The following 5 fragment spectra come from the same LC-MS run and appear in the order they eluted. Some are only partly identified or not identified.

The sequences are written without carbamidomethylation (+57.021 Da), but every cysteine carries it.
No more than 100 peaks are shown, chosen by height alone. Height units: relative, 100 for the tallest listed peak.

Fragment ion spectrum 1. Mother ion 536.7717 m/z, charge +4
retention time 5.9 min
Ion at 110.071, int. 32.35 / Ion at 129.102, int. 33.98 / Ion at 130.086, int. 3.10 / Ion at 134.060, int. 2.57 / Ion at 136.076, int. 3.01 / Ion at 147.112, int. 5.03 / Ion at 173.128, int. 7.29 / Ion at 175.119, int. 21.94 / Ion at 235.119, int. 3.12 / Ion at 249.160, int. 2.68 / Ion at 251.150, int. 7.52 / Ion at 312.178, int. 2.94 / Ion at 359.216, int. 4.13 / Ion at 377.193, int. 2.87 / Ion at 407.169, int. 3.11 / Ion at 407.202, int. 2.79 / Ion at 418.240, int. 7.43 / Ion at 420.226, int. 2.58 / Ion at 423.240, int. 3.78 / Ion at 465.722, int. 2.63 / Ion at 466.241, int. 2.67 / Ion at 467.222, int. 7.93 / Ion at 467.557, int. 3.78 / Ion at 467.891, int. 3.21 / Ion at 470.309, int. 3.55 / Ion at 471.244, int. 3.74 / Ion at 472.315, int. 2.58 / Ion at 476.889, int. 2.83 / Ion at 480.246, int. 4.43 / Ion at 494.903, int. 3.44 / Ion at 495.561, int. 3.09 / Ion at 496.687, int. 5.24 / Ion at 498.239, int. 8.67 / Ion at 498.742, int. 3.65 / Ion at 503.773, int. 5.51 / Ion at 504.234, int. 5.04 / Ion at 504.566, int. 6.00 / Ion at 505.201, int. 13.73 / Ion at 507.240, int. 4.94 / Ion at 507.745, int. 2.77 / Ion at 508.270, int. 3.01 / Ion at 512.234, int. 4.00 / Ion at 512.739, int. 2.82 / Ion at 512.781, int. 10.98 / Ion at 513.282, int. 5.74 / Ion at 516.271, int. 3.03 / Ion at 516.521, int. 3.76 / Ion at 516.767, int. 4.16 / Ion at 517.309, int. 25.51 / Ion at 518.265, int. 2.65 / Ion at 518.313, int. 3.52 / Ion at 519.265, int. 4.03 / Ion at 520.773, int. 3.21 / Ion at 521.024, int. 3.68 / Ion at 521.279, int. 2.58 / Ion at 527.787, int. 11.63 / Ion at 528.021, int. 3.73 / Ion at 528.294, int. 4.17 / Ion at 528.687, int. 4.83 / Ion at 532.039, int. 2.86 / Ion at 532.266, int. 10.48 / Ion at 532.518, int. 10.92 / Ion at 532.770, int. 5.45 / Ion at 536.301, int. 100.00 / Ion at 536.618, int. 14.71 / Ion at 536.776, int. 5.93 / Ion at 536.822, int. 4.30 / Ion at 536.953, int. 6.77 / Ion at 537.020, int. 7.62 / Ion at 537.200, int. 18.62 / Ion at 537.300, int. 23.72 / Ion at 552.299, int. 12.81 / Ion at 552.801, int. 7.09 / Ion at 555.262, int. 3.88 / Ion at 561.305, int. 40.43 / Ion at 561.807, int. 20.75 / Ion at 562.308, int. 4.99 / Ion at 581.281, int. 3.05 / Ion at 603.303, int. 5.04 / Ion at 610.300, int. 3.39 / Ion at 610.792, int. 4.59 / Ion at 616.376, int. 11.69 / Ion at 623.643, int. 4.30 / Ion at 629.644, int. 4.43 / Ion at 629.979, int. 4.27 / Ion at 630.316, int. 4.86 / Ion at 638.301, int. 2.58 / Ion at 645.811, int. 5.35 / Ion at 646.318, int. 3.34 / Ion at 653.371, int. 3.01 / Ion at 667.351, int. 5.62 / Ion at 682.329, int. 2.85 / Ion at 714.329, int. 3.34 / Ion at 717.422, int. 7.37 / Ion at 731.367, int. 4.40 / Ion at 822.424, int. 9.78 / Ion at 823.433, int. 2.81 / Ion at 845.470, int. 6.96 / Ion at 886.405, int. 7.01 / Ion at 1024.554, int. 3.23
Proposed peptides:
1. GSIKEM[+15.9949]SHHPP[+15.9949]GHTVVKDR	leaning
Fragment matches: y1 at 175.119, y3 at 418.240, y4 at 517.309, y5 at 616.376, y6 at 717.422, y6^2 at 359.216, y9 at 1024.554, y9^2 at 512.781, y10^2 at 561.305, y11^3 at 420.226, y16^3 at 629.644, y17^3 at 667.351, b8 at 886.405, b9^2 at 512.234, b13^2 at 714.329, y9-H2O^2 at 503.773, y10-H2O^2 at 552.299, precursor-CH4SO^4 at 520.773, precursor-H2O^4 at 532.266, precursor-NH3^4 at 532.518, internal-HP at 235.119, internal-IKEM[+15.9949] at 518.265, Imm-H at 110.071, b9^2 13C at 512.739, y9^2 13C at 513.282, y4 13C at 518.313, precursor-CH4SO^4 13C at 521.024, precursor-CH4SO^4 13C2 at 521.279, precursor-NH3^4 13C at 532.770, y10-H2O^2 13C at 552.801, y10^2 13C at 561.807, y10^2 13C2 at 562.308, y16^3 13C at 629.979, y16^3 13C2 at 630.316

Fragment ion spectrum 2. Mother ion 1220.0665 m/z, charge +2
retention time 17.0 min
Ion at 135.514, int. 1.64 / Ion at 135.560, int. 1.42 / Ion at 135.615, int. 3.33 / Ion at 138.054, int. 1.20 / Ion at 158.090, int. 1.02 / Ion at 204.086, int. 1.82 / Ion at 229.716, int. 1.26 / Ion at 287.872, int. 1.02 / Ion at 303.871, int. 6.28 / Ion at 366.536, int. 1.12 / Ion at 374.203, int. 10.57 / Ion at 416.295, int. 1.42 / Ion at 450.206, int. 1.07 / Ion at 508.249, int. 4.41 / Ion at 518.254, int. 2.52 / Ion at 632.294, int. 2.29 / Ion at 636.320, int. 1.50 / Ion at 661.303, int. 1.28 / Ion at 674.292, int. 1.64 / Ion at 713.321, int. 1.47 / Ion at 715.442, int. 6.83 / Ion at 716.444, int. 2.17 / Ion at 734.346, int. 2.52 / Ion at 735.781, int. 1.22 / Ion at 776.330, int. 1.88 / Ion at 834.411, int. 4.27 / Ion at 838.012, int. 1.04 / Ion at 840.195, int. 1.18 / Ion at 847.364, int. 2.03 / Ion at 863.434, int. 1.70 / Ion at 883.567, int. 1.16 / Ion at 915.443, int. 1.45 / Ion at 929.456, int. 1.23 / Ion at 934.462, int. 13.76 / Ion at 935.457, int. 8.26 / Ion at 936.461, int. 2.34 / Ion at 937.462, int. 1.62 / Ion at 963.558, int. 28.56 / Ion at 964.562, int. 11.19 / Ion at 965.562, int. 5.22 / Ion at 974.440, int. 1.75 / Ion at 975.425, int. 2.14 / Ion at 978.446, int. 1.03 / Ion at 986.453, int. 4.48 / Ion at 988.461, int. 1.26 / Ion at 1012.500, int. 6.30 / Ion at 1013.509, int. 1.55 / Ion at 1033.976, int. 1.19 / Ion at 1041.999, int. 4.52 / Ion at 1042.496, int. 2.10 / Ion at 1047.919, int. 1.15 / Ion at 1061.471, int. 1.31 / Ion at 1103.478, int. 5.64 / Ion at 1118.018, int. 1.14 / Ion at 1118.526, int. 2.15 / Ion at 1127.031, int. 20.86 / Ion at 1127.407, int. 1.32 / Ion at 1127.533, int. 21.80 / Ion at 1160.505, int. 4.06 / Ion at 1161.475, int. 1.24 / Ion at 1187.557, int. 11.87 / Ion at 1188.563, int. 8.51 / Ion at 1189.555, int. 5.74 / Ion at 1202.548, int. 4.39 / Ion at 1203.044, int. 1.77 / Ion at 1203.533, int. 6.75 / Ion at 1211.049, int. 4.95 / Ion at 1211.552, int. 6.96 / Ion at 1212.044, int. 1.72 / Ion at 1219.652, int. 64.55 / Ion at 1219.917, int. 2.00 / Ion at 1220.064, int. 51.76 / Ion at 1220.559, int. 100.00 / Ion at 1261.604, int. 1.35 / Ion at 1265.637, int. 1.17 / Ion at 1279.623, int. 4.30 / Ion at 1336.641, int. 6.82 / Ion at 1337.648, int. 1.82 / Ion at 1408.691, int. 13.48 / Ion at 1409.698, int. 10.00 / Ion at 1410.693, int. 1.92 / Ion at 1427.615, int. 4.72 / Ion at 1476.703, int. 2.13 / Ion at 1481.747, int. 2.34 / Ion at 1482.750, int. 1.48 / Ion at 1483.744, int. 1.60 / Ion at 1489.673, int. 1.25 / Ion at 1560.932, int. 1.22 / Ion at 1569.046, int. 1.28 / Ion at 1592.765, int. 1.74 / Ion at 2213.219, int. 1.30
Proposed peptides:
1. GEP[+15.9949]GPQGHAGAQGPP[+15.9949]GPP[+15.9949]GINGSP[+15.9949]GGK	leaning
Fragment matches: y4 at 374.203, y6 at 518.254, y7 at 632.294, y10 at 915.443, y11 at 1012.500, y14 at 1279.623, y15 at 1336.641, y18 at 1592.765, y23^2 at 1041.999, y25^2 at 1127.031, b8 at 776.330, b9 at 847.364, b11 at 975.425, b12 at 1103.478, b13 at 1160.505, b16 at 1427.615, y14-H2O at 1261.604, y25-H2O^2 at 1118.018, y25-NH3^2 at 1118.526, precursor-H2O^2 at 1211.049, precursor^2 at 1220.064, y11 13C at 1013.509, y23^2 13C at 1042.496, y25^2 13C at 1127.533, precursor-H2O^2 13C at 1211.552, precursor-H2O^2 13C2 at 1212.044, precursor^2 13C at 1220.559, y15 13C at 1337.648

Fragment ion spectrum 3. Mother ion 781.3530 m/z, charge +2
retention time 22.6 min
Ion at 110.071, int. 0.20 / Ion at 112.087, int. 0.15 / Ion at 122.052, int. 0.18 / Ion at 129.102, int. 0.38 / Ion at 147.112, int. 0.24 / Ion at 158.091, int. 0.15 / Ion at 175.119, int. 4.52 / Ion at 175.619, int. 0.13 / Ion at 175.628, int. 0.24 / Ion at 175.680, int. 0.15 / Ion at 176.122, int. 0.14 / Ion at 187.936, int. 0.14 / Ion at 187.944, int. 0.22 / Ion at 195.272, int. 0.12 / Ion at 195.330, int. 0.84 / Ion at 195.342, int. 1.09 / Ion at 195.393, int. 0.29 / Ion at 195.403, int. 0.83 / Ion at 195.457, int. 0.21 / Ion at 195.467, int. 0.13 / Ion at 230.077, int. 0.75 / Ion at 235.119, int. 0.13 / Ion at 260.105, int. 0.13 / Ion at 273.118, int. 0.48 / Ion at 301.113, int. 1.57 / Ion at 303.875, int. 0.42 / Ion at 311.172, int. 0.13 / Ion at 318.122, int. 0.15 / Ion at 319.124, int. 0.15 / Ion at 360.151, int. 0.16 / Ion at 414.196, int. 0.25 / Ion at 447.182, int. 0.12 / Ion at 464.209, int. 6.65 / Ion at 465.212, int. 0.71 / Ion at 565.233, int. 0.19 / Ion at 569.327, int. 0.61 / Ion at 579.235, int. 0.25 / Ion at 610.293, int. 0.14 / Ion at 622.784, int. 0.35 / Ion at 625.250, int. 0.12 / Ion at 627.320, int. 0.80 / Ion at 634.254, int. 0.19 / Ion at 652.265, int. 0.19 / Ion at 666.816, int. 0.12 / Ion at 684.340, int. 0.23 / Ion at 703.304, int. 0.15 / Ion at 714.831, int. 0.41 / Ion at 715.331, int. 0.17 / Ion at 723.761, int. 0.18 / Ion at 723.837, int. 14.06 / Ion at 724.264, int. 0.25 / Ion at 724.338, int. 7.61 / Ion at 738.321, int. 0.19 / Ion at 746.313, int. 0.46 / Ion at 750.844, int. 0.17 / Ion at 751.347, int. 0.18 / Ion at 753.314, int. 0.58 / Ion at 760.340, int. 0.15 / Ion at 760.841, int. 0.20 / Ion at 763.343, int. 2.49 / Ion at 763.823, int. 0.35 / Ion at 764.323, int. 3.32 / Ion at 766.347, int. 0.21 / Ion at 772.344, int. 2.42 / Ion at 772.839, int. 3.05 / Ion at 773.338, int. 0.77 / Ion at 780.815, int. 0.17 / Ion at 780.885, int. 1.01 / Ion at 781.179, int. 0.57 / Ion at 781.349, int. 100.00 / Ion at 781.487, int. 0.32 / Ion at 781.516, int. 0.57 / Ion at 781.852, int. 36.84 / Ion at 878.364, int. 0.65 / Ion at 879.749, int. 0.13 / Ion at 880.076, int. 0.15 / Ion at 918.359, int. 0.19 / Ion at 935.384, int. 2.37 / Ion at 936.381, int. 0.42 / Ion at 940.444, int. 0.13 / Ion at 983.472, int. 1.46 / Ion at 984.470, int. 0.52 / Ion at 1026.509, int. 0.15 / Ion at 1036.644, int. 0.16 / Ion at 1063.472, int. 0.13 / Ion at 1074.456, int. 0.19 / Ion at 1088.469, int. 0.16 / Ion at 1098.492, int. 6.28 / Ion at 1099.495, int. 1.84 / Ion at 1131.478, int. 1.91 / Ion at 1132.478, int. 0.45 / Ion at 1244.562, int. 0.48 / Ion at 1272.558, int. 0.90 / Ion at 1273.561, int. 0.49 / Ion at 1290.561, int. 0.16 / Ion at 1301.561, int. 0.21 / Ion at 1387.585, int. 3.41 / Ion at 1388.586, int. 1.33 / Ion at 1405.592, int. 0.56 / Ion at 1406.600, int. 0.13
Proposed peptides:
1. DGGALGRGPW[+15.9949]DSSDR	leaning
2. DGGALGRGP[+15.9949]WDSSDR	doubtful
These differ only in where the modification sits.
Fragment matches for the leading candidate: y1 at 175.119, y4 at 464.209, y5 at 579.235, y7 at 878.364, y8 at 935.384, y12^2 at 666.816, y14^2 at 723.837, b3 at 230.077, b4 at 301.113, b5 at 414.196, b7 at 627.320, b8 at 684.340, b10 at 983.472, b11 at 1098.492, b13 at 1272.558, b14 at 1387.585, y1-NH3 at 158.091, y2-NH3 at 273.118, y3-NH3 at 360.151, y4-NH3 at 447.182, y8-NH3 at 918.359, y9-NH3 at 1074.456, y10-NH3 at 1131.478, y11-NH3 at 1244.562, y11-NH3^2 at 622.784, y14-H2O^2 at 714.831, b7-NH3 at 610.293, precursor-H2O^2 at 772.344, precursor-NH3^2 at 772.839, precursor^2 at 781.349, Imm-R-NH3 at 112.087, y4 13C at 465.212, y14-H2O^2 13C at 715.331, y14^2 13C at 724.338, precursor-NH3^2 13C at 773.338, precursor^2 13C at 781.852, y8 13C at 936.381, b10 13C at 984.470, b11 13C at 1099.495, y10-NH3 13C at 1132.478, b13 13C at 1273.561, b14 13C at 1388.586

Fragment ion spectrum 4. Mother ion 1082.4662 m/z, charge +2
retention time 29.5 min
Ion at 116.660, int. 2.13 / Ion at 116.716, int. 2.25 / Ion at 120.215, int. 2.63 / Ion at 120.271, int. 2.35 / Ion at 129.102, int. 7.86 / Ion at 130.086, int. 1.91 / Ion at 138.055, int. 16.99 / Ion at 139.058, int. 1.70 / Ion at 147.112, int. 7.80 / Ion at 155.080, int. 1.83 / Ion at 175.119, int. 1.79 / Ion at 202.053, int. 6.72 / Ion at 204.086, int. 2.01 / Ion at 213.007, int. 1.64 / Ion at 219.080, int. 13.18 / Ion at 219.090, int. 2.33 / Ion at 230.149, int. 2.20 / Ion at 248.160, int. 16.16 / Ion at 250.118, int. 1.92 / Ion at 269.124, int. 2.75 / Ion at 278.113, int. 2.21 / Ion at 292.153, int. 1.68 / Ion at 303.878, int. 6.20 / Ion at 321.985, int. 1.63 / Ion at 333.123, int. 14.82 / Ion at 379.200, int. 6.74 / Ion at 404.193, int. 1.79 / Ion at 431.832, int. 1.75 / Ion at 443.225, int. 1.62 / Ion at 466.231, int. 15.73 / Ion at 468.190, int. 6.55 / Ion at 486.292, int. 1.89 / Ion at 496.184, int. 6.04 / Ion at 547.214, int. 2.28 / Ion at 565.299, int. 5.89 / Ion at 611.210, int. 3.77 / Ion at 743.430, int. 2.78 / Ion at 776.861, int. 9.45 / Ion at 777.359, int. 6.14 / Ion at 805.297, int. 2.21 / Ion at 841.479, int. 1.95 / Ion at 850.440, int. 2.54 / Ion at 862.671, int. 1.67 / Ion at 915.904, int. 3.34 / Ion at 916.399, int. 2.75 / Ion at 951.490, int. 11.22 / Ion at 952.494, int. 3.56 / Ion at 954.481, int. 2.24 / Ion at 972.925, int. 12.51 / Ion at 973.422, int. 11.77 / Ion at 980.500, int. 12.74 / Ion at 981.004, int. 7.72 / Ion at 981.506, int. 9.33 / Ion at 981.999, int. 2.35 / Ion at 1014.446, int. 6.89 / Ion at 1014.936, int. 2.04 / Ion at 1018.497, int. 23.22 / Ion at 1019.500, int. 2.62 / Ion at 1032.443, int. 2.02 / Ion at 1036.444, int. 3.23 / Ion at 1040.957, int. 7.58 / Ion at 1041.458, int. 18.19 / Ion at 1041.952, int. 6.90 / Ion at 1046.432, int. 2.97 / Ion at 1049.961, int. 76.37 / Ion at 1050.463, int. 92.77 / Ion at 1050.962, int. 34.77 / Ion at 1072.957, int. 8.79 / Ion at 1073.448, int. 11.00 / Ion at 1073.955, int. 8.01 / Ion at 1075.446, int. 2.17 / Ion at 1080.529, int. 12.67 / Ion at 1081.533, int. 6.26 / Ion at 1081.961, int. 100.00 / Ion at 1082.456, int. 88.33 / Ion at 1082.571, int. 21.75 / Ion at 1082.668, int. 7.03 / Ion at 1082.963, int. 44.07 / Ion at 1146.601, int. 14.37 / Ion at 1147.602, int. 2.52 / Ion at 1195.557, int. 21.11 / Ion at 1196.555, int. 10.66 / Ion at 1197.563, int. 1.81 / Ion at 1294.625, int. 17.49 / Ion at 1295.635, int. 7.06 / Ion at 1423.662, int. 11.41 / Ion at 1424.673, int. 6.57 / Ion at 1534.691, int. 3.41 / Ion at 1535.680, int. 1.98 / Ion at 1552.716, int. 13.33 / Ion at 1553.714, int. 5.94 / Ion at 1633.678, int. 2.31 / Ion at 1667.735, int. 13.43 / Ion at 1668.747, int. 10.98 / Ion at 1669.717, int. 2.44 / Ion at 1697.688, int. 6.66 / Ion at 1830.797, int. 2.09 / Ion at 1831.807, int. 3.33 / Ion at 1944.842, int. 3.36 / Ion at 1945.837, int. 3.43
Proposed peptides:
1. AM[+15.9949]NYDEEVDETREVSMTK picked at isotope +1	confident
Theoretical neutral mass: 2161.9144 Da
Taxon: Homo sapiens
Stretches of unproven order: A1-M2, R12-E13
Fragment matches: y1 at 147.112, y2 at 248.160, y3 at 379.200, y4 at 466.231, y5 at 565.299, y7 at 850.440, y8 at 951.490, y9 at 1080.529, y10 at 1195.557, y11 at 1294.625, y12 at 1423.662, y13 at 1552.716, y13^2 at 776.861, y14 at 1667.735, y15 at 1830.797, y15^2 at 915.904, y16 at 1944.842, y16^2 at 972.925, b2 at 219.080, b3 at 333.123, b4 at 496.184, b5 at 611.210, b14 at 1697.688, y1-H2O at 129.102, y1-NH3 at 130.086, y2-H2O at 230.149, y13-H2O at 1534.691, b2-CH4SO at 155.080, b3-CH4SO at 269.124, b5-CH4SO at 547.214, b7-CH4SO at 805.297, a4 at 468.190, precursor-CH4SO^2 at 1049.961, precursor-H2O^2 at 1072.957, precursor^2 at 1081.961, internal-NY-CO at 250.118, internal-NY at 278.113, y13^2 13C at 777.359, y15^2 13C at 916.399, y8 13C at 952.494, y16^2 13C at 973.422, precursor-CH4SO^2 13C at 1050.463, precursor-CH4SO^2 13C2 at 1050.962, y9 13C at 1081.533, precursor^2 13C at 1082.456, precursor^2 13C2 at 1082.963, y10 13C at 1196.555, y10 13C2 at 1197.563, y11 13C at 1295.635, y12 13C at 1424.673, y13 13C at 1553.714, y14 13C at 1668.747, y15 13C at 1831.807, y16 13C at 1945.837

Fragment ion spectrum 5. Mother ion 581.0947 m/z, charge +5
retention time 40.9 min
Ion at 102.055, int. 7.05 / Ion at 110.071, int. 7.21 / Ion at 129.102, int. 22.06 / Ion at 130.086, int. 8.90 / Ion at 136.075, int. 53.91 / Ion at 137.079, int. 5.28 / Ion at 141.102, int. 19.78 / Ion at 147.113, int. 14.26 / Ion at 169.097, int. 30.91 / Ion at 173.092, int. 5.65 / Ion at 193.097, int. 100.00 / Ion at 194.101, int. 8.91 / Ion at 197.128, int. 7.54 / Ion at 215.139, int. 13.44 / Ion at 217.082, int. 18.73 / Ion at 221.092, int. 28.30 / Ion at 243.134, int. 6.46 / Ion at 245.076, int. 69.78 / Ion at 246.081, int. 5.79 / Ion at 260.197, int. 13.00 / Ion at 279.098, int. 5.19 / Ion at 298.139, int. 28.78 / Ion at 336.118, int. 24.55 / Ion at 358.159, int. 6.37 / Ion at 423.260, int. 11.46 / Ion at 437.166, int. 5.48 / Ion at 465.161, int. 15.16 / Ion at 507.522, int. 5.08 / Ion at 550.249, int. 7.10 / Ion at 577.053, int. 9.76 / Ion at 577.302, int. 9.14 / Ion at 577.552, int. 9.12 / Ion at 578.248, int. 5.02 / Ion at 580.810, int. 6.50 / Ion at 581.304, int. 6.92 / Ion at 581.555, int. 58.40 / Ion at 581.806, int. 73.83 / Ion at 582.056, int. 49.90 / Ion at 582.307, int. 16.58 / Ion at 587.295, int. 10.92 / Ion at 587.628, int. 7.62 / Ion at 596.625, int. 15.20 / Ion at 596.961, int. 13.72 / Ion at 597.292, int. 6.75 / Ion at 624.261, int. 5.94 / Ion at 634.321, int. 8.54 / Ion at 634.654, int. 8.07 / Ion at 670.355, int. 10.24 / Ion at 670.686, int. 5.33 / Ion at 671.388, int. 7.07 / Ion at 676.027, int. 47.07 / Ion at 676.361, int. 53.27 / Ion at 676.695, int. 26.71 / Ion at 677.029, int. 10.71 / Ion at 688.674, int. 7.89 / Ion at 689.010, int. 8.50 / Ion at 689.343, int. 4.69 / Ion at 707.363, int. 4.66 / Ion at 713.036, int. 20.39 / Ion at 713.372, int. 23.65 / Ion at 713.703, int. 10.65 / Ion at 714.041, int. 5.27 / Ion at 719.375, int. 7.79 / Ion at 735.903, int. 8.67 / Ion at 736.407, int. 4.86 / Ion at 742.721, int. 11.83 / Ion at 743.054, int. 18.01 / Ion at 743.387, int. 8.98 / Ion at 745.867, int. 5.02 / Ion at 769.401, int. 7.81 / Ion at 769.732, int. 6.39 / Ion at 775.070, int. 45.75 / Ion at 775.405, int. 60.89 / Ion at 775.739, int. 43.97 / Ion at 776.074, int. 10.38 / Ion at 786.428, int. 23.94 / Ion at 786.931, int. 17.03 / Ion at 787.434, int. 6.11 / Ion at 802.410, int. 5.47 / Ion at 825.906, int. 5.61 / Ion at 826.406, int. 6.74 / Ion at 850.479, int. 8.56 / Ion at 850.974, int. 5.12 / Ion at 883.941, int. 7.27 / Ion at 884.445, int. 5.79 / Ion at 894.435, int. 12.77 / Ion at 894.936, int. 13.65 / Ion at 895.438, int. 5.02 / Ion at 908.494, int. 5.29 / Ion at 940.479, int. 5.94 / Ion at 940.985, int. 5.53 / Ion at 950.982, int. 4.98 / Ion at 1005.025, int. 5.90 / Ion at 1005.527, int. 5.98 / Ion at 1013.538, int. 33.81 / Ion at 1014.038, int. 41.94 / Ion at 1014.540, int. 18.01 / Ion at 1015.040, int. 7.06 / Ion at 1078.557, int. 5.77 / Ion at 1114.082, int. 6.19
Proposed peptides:
1. GYDEIPAEPNDKTEILRDGNHLYLK picked at isotope +1	confident
Theoretical neutral mass: 2899.4352 Da
Taxon: Homo sapiens
Stretches of unproven order: G1-Y2, A7-E8, P9-D11, I15-L22
Fragment matches: y1 at 147.113, y2 at 260.197, y3 at 423.260, y11^2 at 671.388, y12^2 at 735.903, y13^2 at 786.428, y14^2 at 850.479, y17^2 at 1013.538, y17^3 at 676.027, y19^3 at 742.721, y20^3 at 775.070, b2 at 221.092, b3 at 336.118, b4 at 465.161, b5 at 578.248, y1-H2O at 129.102, y1-NH3 at 130.086, y17-NH3^2 at 1005.025, a2 at 193.097, a4 at 437.166, a5 at 550.249, internal-PA-CO at 141.102, internal-PA at 169.097, internal-EI-CO at 215.139, internal-DE-CO at 217.082, internal-EI at 243.134, internal-DE at 245.076, internal-YD at 279.098, internal-PAE at 298.139, internal-DEI at 358.159, internal-PAEPND at 624.261, Imm-E at 102.055, Imm-H at 110.071, Imm-Y at 136.075, Imm-Y 13C at 137.079, a2 13C at 194.101, internal-DE 13C at 246.081, y17^3 13C at 676.361, y17^3 13C2 at 676.695, y17^3 13C3 at 677.029, y12^2 13C at 736.407, y19^3 13C at 743.054, y19^3 13C2 at 743.387, y20^3 13C at 775.405, y20^3 13C2 at 775.739, y20^3 13C3 at 776.074, y13^2 13C at 786.931, y13^2 13C2 at 787.434, y14^2 13C at 850.974, y17-NH3^2 13C at 1005.527, y17^2 13C at 1014.038, y17^2 13C2 at 1014.540, y17^2 13C3 at 1015.040

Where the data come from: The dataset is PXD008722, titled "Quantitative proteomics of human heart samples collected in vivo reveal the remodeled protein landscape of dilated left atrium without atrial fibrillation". Source organism: Homo sapiens. Sample conditions: material: right atrium biopsy; clinical group: mitral valve regurgitation; fraction: 8. Digestion: trypsin. Which instrument and fragmentation? Q Exactive and HCD.